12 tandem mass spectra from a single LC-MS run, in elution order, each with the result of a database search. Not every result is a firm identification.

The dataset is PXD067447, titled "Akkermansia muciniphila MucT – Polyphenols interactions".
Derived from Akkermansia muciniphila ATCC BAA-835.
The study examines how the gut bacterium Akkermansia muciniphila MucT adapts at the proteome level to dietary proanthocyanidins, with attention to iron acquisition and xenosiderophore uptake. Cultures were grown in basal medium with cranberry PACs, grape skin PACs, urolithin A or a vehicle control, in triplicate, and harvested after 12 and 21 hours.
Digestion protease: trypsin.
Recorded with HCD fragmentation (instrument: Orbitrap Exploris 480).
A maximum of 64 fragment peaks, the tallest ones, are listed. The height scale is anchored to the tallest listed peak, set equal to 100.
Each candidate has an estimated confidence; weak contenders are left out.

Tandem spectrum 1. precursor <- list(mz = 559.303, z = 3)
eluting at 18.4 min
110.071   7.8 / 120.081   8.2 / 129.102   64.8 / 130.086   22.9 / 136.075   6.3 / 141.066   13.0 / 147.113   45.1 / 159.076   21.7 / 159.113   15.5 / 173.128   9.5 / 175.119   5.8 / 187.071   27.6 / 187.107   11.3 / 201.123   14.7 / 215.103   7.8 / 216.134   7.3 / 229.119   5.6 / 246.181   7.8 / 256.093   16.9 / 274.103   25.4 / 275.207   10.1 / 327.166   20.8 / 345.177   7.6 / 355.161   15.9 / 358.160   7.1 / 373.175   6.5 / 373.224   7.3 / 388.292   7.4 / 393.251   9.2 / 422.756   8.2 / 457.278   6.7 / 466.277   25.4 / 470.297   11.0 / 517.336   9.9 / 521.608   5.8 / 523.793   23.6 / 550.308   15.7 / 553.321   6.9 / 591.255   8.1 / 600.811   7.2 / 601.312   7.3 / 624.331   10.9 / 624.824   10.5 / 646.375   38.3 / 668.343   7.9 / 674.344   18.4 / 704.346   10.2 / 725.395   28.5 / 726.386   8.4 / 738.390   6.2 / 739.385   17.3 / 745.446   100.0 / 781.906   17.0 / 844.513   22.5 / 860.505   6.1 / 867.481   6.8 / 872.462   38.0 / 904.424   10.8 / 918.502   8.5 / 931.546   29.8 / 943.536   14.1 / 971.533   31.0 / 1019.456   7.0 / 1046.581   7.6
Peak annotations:
  175.119 y_1 +R
  553.321 y_4 +QHI
  668.343 y_5 +D
  739.385 y_6 +A
  867.481 y_7 +K
  600.811 y_10(2+) +DAF
  674.344 y_11(2+) +F
  738.390 y_12(2+) +K
  781.906 y_13(2+) +S
  521.608 y_13(3+)
  201.123 b_2 +IS
  173.128 a_2
  110.071 imm(H)
  120.081 imm(F)
  601.312 y_10(2+) M+1
Likeliest peptide: ISKFDAFKADQHIR (90%)
Intensity explained: 14%; From protein: DNA topoisomerase (ATP-hydrolyzing) (Amuc_0128, B2ULS8); Residues: 398-411; Organism: Akkermansia muciniphila; Measured neutral mass: 1674.887 Da
Probably co-isolated: ASVVRPDFVK/2 at m/z 559.32, with y_1 147.113, b_2 159.076, y_2 246.181, y_3 393.251, b_7 725.395, y_7 860.505, b_8 872.462, b_9 971.533

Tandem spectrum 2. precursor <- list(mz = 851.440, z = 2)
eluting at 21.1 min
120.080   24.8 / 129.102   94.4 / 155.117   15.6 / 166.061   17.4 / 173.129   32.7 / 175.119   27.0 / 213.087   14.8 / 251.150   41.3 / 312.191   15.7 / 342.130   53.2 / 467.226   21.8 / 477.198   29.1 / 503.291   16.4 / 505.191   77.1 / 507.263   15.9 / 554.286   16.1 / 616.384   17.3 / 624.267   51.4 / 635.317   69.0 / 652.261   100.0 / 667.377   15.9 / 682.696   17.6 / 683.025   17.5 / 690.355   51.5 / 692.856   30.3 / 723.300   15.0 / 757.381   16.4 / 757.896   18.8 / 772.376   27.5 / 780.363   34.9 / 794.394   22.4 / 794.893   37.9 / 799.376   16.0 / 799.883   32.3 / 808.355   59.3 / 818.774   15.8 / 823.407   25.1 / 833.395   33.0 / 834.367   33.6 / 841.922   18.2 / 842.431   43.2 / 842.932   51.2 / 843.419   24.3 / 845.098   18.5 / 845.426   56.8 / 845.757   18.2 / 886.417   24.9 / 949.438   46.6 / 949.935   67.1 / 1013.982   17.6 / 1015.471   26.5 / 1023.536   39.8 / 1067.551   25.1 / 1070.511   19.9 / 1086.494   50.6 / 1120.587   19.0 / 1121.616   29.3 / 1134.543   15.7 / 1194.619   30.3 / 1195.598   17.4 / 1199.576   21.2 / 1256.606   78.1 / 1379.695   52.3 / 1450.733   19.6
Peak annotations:
  175.119 y_1 +R
  467.226 y_3 +YE
  635.317 y_5 +PA
  772.376 y_6 +H
  886.417 y_7 +N
  1015.471 y_8 +E
  1086.494 y_9 +A
  1199.576 y_10 +L
  1256.606 y_11 +G
  692.856 y_12(2+) +K
  794.893 y_14(2+) +GF
  503.291 b_5
  616.384 b_6 +L
  1067.551 b_10
  757.381 y_13-H2O(2+)
  842.431 p-H2O(2+)
  842.932 p-NH3(2+)
  120.080 imm(F)
Likeliest peptide: LGFKGLAENHPAYER (99%)
Intensity explained: 29%; From protein: Transcriptional regulator, MarR family with acetyltransferase activity (Amuc_0834, B2UQD2); Residues: 293-307; Organism: Akkermansia muciniphila; Measured neutral mass: 1700.865 Da

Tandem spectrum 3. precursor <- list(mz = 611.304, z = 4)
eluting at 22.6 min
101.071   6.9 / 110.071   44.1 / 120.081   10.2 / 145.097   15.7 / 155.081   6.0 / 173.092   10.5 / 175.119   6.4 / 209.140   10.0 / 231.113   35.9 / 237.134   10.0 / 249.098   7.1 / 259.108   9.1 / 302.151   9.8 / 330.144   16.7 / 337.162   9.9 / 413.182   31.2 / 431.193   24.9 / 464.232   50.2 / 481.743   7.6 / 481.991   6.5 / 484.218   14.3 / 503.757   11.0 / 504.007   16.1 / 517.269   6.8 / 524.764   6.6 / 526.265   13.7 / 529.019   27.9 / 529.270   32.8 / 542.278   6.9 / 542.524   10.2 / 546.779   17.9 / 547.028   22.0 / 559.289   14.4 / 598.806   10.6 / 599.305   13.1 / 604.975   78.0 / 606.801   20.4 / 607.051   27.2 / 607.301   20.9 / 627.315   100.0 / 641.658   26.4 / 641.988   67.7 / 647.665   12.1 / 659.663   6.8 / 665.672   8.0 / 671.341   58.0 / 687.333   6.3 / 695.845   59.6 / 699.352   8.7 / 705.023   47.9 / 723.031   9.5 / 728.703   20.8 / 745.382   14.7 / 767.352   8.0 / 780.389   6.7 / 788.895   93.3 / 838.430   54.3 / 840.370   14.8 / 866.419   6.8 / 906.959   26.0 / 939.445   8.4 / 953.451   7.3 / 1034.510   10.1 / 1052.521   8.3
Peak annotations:
  175.119 y_1 +R
  517.269 y_9(2+)
  598.806 y_10(2+) +Y
  627.315 y_11(2+) +G
  695.845 y_12(2+) +H
  464.232 y_12(3+)
  745.382 y_13(2+) +V
  788.895 y_14(2+) +S
  526.265 y_14(3+)
  838.430 y_15(2+) +V
  559.289 y_15(3+)
  906.959 y_16(2+) +H
  604.975 y_16(3+)
  647.665 y_17(3+) +Q
  671.341 y_18(3+) +A
  705.023 y_19(3+) +T
  529.019 y_19(4+)
  728.703 y_20(3+) +A
  546.779 y_20(4+)
  259.108 b_2 +[-17.0265]-QF
  330.144 b_3 +A
  431.193 b_4 +T
  767.352 b_7 +AQH
  866.419 b_8 +V
  953.451 b_9 +S
  1052.521 b_10 +V
  687.333 y_12-NH3(2+)
  780.389 y_14-NH3(2+)
  413.182 b_4-H2O
  484.218 b_5-H2O
  1034.510 b_10-H2O
  231.113 a_2
  302.151 a_3
  606.801 p-H2O(4+)
  607.051 p-NH3(4+)
  145.097 int(AT-CO)
  155.081 int(AT-H2O)
  173.092 int(AT)
  209.140 int(HV-CO)
  237.134 int(HV)
  337.162 int(AQH)
  101.071 imm(Q)
  110.071 imm(H)
  120.081 imm(F)
  529.270 y_19(4+) M+1
  547.028 y_20(4+) M+1
  599.305 y_10(2+) M+1
  607.301 p-NH3(4+) M+1
Likeliest peptide: [-17.0265]-QFATAQHVSVHGYNGRETLTSR (99%)
Intensity explained: 84%; From protein: Uncharacterized protein (Amuc_1656, B2UM31); Residues: 52-73; Organism: Akkermansia muciniphila; Measured neutral mass: 2441.187 Da

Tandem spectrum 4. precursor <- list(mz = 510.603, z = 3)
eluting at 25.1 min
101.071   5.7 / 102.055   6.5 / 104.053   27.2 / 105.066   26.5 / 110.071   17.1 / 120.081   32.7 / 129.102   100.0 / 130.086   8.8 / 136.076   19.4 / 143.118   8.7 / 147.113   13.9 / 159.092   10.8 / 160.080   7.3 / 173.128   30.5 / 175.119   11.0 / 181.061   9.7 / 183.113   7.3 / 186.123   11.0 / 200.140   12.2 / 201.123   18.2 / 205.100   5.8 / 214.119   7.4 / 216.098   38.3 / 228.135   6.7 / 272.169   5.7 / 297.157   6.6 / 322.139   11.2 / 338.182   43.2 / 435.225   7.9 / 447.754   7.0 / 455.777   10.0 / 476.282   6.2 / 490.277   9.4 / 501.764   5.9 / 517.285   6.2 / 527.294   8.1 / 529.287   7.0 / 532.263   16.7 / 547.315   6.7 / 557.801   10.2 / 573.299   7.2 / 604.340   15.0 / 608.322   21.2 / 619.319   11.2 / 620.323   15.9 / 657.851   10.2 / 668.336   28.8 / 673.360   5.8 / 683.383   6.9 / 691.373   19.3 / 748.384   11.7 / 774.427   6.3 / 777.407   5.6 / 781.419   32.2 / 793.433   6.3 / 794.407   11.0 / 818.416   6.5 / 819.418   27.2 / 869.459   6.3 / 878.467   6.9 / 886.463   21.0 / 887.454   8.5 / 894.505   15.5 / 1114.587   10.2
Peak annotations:
  175.119 y_1 +R
  338.182 y_2 +Y
  668.336 y_5 +SKD
  781.419 y_6 +L
  894.505 y_7 +L
  447.754 y_7(2+)
  529.287 y_8(2+) +Y
  1114.587 y_9 +G
  557.801 y_9(2+)
  608.322 y_10(2+) +T
  657.851 y_11(2+) +V
  216.098 b_2 +SQ
  297.157 b_3-H2O
  322.139 int(TGY)
  435.225 int(TGYL)
  101.071 imm(Q)
  136.076 imm(Y)
Likeliest peptide: SQVTGYLLSKDYR (99%)
Intensity explained: 31%; From protein: Efflux transporter, RND family, MFP subunit (Amuc_2041, B2UP80); Residues: 72-84; Organism: Akkermansia muciniphila; Measured neutral mass: 1528.787 Da

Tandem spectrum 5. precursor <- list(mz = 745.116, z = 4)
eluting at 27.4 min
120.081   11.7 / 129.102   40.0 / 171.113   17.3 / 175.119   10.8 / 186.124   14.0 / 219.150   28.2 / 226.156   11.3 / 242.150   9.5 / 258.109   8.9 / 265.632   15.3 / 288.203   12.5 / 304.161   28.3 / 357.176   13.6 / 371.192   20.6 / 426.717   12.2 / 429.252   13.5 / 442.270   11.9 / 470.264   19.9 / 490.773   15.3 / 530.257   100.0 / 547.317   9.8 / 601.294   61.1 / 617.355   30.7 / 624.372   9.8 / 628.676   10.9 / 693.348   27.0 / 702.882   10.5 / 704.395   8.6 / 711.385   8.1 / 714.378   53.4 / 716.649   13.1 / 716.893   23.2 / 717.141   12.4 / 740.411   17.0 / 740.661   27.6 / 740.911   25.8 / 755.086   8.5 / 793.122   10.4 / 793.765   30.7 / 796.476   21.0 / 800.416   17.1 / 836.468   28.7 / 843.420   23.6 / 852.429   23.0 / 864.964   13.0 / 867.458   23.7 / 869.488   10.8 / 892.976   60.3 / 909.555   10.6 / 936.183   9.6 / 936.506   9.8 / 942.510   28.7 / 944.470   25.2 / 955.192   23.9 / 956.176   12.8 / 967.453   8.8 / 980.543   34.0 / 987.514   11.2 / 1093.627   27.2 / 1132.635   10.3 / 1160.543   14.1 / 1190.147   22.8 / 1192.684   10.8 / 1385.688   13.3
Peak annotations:
  175.119 y_1 +R
  288.203 y_2 +L
  852.429 y_7
  426.717 y_7(2+)
  967.453 y_8 +D
  711.385 y_12(2+)
  601.294 y_5-NH3
  219.150 a_2
  120.081 imm(F)
Likeliest peptide: FVPKGGPDGGDGGDGGSVILEVDPHTNDLR (60%)
Measured neutral mass: 2976.435 Da
Probably co-isolated: IGAEVKPGDILVGKITPKSETELAPEER/4 at m/z 744.91, with b_2 171.113, b_3 242.150, y_2 304.161, b_4 371.192, y_4 530.257, y_6 714.378, y_7 843.420, b_9 867.458, y_8 944.470, b_10 980.543, b_11 1093.627, y_10 1160.543, b_12 1192.684, y_12 1385.688

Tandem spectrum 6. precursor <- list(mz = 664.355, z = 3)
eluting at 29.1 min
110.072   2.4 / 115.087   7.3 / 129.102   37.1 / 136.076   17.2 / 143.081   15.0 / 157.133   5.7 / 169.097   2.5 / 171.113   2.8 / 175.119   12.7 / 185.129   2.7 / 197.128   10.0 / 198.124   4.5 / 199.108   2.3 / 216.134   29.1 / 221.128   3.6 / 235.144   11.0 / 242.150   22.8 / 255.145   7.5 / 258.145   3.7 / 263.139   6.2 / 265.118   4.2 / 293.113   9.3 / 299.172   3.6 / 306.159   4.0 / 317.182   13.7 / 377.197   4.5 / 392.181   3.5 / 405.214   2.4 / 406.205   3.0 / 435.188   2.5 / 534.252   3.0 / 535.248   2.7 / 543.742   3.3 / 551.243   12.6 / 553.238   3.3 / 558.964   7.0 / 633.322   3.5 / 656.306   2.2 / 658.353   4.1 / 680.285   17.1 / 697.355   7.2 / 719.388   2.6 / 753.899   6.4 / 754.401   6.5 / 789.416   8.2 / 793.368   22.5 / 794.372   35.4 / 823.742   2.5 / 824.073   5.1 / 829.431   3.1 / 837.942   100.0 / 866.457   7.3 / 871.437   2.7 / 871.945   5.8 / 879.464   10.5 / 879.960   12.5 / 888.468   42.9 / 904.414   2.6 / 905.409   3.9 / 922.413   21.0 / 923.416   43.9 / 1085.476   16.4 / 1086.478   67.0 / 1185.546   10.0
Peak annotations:
  175.119 y_1 +R
  719.388 y_6
  633.322 y_11(2+)
  697.355 y_12(2+) +Q
  753.899 y_13(2+) +L
  789.416 y_14(2+) +A
  837.942 y_15(2+) +P
  558.964 y_15(3+)
  888.468 y_16(2+) +T
  216.134 b_2 +SK
  317.182 b_3 +T
  829.431 y_15-NH3(2+)
  879.464 y_16-H2O(2+)
  879.960 y_16-NH3(2+)
  198.124 b_2-H2O
  199.108 b_2-NH3
  299.172 b_3-H2O
  658.353 p-H2O(3+)
  754.401 y_13(2+) M+1
Likeliest peptide: SKTPALQAFGRDMTQLAR (90%)
Intensity explained: 37%; From protein: ATPase AAA-2 domain protein (Amuc_0059, B2ULB6); Residues: 187-204; Organism: Akkermansia muciniphila; Measured neutral mass: 1990.043 Da

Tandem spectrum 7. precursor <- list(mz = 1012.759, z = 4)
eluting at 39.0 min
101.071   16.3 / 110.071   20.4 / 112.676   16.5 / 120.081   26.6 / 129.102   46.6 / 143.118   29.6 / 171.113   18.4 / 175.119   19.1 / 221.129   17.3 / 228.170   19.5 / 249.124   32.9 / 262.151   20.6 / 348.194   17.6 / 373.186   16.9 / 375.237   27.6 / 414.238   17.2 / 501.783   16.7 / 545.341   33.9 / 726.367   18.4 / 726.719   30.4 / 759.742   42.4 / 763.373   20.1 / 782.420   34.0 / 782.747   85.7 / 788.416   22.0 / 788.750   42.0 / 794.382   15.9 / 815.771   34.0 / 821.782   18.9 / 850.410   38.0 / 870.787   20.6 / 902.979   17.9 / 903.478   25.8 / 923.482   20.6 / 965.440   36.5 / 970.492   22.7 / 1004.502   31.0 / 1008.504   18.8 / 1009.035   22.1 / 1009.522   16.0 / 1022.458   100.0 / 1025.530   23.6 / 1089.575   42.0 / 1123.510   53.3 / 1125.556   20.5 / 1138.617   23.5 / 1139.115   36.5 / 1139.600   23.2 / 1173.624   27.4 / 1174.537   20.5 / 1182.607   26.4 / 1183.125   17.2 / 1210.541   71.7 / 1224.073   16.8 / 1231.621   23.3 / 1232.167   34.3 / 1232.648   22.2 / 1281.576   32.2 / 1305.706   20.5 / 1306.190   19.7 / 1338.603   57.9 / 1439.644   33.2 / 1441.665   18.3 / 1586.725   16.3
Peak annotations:
  175.119 y_1 +R
  262.151 y_2 +S
  375.237 y_3 +L
  545.341 y_5 +GI
  763.373 y_7 +CD
  850.410 y_8 +S
  965.440 y_9 +D
  1022.458 y_10 +G
  1123.510 y_11 +T
  1210.541 y_12 +S
  1281.576 y_13 +A
  1338.603 y_14 +G
  1439.644 y_15 +T
  1586.725 y_16 +F
  171.113 b_2 +AV
  414.238 b_5 +TAA
  902.979 b_18(2+)
  1138.617 b_22(2+)
  788.416 b_23(3+) +S
  1009.522 b_30(3+)
  373.186 y_7-H2O(2+)
  1173.624 b_23-NH3(2+)
  143.118 a_2
  1008.504 p-NH3(4+)
  221.129 int(FT-CO)
  249.124 int(FT)
  348.194 int(VFT)
  101.071 imm(Q)
  110.071 imm(H)
  120.081 imm(F)
  788.750 b_23(3+) M+1
  903.478 b_18(2+) M+1
  1139.115 b_22(2+) M+1
Likeliest peptide: AVTAALAKIAEAEHEKGNPFQVSVFTGASTGDSCDGILSR (90%)
Intensity explained: 55%; From protein: Succinate CoA transferase (Amuc_0206, B2UMA1); Residues: 34-73; Organism: Akkermansia muciniphila; Measured neutral mass: 4047.007 Da

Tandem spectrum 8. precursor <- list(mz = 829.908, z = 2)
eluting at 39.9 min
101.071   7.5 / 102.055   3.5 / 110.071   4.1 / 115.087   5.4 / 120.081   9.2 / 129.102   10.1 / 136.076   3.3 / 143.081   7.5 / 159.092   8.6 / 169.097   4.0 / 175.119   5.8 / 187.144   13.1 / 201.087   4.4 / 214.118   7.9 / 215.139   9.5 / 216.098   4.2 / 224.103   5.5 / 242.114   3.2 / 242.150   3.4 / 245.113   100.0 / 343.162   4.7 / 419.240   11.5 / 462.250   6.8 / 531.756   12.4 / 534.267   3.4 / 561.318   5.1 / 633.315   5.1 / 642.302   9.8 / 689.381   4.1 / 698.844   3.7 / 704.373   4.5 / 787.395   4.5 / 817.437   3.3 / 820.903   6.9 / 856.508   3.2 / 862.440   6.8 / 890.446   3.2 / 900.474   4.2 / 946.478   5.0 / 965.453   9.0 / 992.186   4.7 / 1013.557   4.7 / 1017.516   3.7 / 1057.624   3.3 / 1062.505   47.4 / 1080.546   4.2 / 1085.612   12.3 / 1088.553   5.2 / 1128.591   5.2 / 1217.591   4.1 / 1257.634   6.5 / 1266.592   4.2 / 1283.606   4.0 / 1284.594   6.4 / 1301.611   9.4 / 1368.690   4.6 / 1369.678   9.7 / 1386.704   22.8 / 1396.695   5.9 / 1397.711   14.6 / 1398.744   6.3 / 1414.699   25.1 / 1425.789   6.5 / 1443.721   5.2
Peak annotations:
  245.113 y_2 +PE
  787.395 y_7
  900.474 y_8 +I
  1013.557 y_9 +L
  1128.591 y_10 +D
  1257.634 y_11 +E
  1443.721 y_12 +W
  216.098 b_2 +QS
  1301.611 b_11
  1414.699 b_12 +I
  534.267 b_9-H2O(2+)
  1283.606 b_11-H2O
  1284.594 b_11-NH3
  642.302 b_11-H2O(2+)
  1396.695 b_12-H2O
  698.844 b_12-H2O(2+)
  101.071 a_1
  1386.704 a_12
  820.903 p-H2O(2+)
  102.055 imm(E)
  159.092 imm(W)
Likeliest peptide: QSWEDLIRGESIPE (99%)
Intensity explained: 45%; From protein: Diaminopimelate decarboxylase (lysA, B2UQ22); Residues: 416-429; Organism: Akkermansia muciniphila; Measured neutral mass: 1657.801 Da
Probably co-isolated: AAAEPDNKELQEQLAQFSKEAAEQQVALCR/4 at m/z 829.66, with b_2 143.081, y_1 175.119, b_3 214.118, b_4 343.162, y_4 462.250, y_5 561.318, y_6 689.381, y_7 817.437, y_8 946.478, y_9 1017.516, y_10 1088.553, y_11 1217.591

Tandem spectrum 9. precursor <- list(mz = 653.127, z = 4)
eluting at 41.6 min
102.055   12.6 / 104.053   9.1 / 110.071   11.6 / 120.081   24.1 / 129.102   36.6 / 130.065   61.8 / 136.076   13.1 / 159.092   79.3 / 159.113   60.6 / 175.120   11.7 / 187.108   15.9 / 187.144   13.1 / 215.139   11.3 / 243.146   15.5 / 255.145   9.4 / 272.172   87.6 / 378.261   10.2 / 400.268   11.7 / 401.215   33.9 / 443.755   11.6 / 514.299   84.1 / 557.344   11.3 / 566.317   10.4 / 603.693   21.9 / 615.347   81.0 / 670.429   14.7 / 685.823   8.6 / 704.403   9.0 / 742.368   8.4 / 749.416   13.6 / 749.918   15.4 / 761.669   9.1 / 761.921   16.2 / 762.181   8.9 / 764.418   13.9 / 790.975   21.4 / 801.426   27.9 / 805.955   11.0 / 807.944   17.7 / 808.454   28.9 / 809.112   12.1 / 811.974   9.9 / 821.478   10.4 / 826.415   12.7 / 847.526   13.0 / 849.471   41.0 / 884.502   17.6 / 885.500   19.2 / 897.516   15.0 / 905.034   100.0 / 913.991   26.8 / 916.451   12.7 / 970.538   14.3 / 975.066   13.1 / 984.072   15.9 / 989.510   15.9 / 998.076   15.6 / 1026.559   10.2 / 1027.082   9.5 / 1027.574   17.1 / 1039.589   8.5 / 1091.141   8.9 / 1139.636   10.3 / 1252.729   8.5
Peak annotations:
  175.120 y_1 +R
  272.172 y_2 +P
  401.215 y_3 +E
  514.299 y_4 +L
  615.347 y_5 +T
  801.426 y_6 +W
  916.451 y_7 +D
  749.416 y_13(2+)
  805.955 y_14(2+) +L
  849.471 y_15(2+) +S
  913.991 y_16(2+) +E
  970.538 y_17(2+) +L
  1027.082 y_18(2+) +I
  1091.141 y_19(2+) +K
  808.454 y_21(3+) +NK
  187.108 b_2 +SV
  557.344 b_5 +NKK
  670.429 b_6 +I
  790.975 b_15(2+)
  847.526 b_16(2+) +L
  905.034 b_17(2+) +D
  603.693 b_17(3+)
  998.076 b_18(2+) +W
  255.145 y_2-NH3
  1252.729 y_22-H2O(2+)
  1039.589 b_19-H2O(2+)
  159.113 a_2
  187.144 int(TL-CO)
  215.139 int(TL)
  243.146 int(NK)
  102.055 imm(E)
  159.092 imm(W)
  749.918 y_13(2+) M+1
  1027.574 y_18(2+) M+1
Likeliest peptide: SVNKKILESLIRAGALDWTLEPR (99%)
Intensity explained: 68%; From protein: DNA polymerase III subunit alpha (Amuc_0374, B2UNA1); Residues: 890-912; Organism: Akkermansia muciniphila; Measured neutral mass: 2608.479 Da

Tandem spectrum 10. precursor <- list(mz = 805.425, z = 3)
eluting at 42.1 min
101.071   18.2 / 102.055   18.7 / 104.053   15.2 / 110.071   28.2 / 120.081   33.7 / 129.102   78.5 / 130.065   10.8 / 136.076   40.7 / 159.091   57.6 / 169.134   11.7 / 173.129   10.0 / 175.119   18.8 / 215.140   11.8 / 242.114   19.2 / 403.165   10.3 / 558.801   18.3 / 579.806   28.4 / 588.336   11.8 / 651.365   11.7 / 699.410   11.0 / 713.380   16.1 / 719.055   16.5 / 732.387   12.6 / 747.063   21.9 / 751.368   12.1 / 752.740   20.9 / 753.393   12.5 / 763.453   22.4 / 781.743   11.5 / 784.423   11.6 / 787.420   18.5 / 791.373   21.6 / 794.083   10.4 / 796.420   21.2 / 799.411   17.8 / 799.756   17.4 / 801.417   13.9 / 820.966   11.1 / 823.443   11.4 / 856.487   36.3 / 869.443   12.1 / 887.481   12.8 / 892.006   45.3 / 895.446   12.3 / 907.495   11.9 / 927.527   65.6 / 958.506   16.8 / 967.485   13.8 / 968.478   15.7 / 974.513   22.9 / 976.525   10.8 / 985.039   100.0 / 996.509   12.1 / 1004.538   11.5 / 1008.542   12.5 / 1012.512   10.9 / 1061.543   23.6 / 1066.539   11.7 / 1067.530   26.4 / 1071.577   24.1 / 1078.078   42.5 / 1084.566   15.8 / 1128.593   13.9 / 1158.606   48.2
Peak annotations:
  175.119 y_1 +R
  699.410 y_11(2+)
  763.453 y_12(2+) +K
  820.966 y_13(2+) +D
  856.487 y_14(2+) +A
  892.006 y_15(2+) +A
  927.527 y_16(2+) +A
  985.039 y_17(2+) +D
  1078.078 y_18(2+) +W
  719.055 y_18(3+)
  1128.593 y_19(2+) +T
  752.740 y_19(3+)
  781.743 y_20(3+) +S
  976.525 y_17-NH3(2+)
  242.114 b_3-H2O
  799.756 p-NH3(3+)
  403.165 int(TWD)
  102.055 imm(E)
  110.071 imm(H)
  136.076 imm(Y)
  159.091 imm(W)
Likeliest peptide: ASTWDAAADKVIRVYEHVLNR (99%)
Intensity explained: 44%; From protein: starch synthase (Amuc_1869, B2UN72); Residues: 412-432; Organism: Akkermansia muciniphila; Measured neutral mass: 2413.253 Da

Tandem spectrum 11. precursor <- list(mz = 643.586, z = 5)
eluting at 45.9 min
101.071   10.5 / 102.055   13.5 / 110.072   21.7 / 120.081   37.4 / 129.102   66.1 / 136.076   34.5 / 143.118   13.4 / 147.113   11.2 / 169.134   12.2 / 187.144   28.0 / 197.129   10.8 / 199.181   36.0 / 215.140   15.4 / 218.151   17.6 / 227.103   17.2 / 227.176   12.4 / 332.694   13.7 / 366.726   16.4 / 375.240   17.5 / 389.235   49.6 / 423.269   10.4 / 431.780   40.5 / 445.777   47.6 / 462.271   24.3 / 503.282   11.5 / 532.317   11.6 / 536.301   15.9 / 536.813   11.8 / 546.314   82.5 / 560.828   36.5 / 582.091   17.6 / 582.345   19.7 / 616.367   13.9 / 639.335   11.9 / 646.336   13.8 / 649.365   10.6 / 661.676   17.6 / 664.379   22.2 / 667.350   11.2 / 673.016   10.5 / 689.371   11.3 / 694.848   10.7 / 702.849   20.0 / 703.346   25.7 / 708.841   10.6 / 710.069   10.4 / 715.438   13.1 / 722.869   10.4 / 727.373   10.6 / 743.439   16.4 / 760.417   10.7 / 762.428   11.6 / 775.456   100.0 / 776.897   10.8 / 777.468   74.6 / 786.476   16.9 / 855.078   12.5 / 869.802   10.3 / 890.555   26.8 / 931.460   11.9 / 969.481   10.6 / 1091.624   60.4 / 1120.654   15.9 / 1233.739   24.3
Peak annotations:
  147.113 y_1 +K
  218.151 y_2 +A
  503.282 y_5 +VGE
  616.367 y_6 +I
  715.438 y_7 +V
  786.476 y_8 +A
  462.271 y_9(2+) +H
  1091.624 y_11 +PA
  546.314 y_11(2+)
  582.345 y_17(3+)
  775.456 y_22(3+)
  664.379 b_6
  332.694 b_6(2+)
  777.468 b_7 +L
  389.235 b_7(2+)
  890.555 b_8 +I
  445.777 b_8(2+)
  129.102 y_1-H2O
  169.134 int(PV-CO)
  197.129 int(PV)
  199.181 int(LI-CO)
  227.176 int(LI)
  101.071 imm(Q)
  102.055 imm(E)
  110.072 imm(H)
Likeliest peptide: LKGHLDLIPVVRQLLEQGIPAHAVIVGEAK (90%)
Intensity explained: 55%; From protein: Glycosyl transferase group 1 (Amuc_0442, B2UNG8); Residues: 204-233; Organism: Akkermansia muciniphila; Measured neutral mass: 3212.894 Da

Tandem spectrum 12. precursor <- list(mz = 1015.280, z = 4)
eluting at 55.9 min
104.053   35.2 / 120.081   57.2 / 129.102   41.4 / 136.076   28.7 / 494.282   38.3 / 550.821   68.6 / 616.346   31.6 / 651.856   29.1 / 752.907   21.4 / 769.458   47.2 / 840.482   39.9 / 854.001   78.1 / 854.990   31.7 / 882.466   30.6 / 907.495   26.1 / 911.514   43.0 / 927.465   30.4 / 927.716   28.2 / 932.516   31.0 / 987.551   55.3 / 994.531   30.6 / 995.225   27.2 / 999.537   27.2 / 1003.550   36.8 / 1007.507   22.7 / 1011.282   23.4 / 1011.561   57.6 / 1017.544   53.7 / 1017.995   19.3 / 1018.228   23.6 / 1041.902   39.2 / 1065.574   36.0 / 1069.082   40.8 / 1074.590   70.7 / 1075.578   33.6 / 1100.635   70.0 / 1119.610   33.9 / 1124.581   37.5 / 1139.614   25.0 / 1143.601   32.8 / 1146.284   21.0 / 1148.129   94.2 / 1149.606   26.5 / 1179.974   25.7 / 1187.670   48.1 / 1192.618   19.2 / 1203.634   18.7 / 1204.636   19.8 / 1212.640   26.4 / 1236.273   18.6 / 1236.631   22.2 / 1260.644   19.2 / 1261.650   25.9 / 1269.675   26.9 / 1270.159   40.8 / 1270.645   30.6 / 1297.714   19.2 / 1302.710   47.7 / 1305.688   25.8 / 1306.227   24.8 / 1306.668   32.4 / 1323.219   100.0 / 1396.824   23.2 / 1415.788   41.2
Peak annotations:
  854.001 y_15(2+)
  911.514 y_16(2+) +D
  1011.561 y_18(2+) +SI
  1069.082 y_19(2+) +D
  1119.610 y_20(2+) +T
  1148.129 y_21(2+) +G
  1212.640 y_22(2+) +E
  1269.675 y_23(2+) +N
  769.458 b_7
  932.516 b_8 +Y
  1003.550 b_9 +A
  1074.590 b_10 +A
  1187.670 b_11 +I
  1302.710 b_12 +D
  651.856 b_12(2+)
  1139.614 y_21-NH3(2+)
  1203.634 y_22-H2O(2+)
  1260.644 y_23-H2O(2+)
  104.053 imm(M)
  136.076 imm(Y)
Likeliest peptide: SLAERIVYAAIDM[+15.9949]ANEGTDSIDPLEVITRAIENAKPR (90%)
Intensity explained: 36%; From protein: Small ribosomal subunit protein uS7 (rpsG, B2UMU3); Residues: 37-73; Organism: Akkermansia muciniphila; Measured neutral mass: 4057.091 Da